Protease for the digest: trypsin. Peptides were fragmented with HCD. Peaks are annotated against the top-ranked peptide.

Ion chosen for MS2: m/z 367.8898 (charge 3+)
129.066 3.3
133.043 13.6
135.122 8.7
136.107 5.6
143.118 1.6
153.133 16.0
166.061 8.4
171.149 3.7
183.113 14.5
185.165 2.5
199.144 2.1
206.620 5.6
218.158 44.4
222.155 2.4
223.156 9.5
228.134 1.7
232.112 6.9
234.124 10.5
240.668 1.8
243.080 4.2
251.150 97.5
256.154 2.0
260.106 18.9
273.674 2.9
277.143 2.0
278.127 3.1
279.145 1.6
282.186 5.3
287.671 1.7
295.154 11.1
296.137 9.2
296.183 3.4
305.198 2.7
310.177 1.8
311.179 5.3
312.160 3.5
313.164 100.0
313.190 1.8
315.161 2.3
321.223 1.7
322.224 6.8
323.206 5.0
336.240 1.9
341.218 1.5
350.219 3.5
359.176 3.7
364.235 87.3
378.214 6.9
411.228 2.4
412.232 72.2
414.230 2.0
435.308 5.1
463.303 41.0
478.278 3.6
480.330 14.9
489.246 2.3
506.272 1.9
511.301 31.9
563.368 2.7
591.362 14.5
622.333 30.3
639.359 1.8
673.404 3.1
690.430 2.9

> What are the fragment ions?
133.043 imm(C(cam)) | 135.122 y1-H2O | 136.107 y1-NH3 | 153.133 y1 | 171.149 internal VV-CO | 199.144 internal VV | 206.620 y3++ | 223.156 a2 | 228.134 internal VQ | 232.112 internal VC[+57.0215]-CO | 251.150 b2 | 256.154 y4++ | 260.106 internal VC[+57.0215] | 287.671 b5-NH3++ | 295.154 y2-H2O | 296.137 y2-NH3 | 296.183 b5++ | 313.164 y2 | 336.240 a3 | 341.218 internal IVQ | 350.219 internal HIV | 359.176 internal VVC[+57.0215] | 364.235 b3 | 412.232 y3 | 435.308 a4 | 463.303 b4 | 478.278 internal HIVQ | 511.301 y4 | 563.368 a5 | 591.362 b5 | 622.333 y5-NH3 | 639.359 y5 | 673.404 b6-NH3 | 690.430 b6

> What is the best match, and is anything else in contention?
- LHIVQVVC[+57.0215]K[+6.0201]: 99%

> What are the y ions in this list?
y1, y2, y3, y4 and y5.

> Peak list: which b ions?
b2, b3, b4, b5 and b6.

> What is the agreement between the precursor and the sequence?
m/z (calc) = 367.8897; error = +0.4 ppm.

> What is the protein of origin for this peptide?
Chloride intracellular channel protein 1 (CLIC1, O00299), residues 184 to 192.